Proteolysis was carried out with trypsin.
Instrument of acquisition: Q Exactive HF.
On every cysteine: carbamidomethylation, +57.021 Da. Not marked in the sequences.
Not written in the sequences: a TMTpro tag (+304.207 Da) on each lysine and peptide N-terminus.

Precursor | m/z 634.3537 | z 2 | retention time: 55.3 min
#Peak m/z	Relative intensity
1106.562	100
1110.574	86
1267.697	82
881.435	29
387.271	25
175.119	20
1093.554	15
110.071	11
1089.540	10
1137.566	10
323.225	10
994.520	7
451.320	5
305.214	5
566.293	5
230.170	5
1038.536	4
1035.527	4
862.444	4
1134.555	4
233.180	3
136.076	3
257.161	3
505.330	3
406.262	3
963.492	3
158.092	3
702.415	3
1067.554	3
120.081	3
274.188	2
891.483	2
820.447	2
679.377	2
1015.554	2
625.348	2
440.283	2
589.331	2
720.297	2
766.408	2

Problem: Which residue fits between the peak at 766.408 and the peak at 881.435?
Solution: It works out to 115.027, which fits aspartate (D) (residue mass 115.027).

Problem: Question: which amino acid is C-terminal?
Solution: Residue: arginine (R).

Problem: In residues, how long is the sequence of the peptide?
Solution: 8 residues.

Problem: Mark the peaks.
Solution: 175.119 [y1+], 274.188 [y2+], 387.271 [y3+], 589.331 [y5+], 702.415 [y6+], 862.444 [y7+], 406.262 [b1+], 566.293 [b2+], 679.377 [b3+], 766.408 [b4+], 881.435 [b5+], 994.520 [b6+], 158.092 [y1-NH3+], 257.161 [y2-NH3+], 625.348 [precursor-H2O++], 1267.697 [precursor+], 305.214 [cleaved tag]

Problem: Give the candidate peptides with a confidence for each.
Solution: TCLSDIVR, 99%

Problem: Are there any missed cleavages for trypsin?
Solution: None were missed.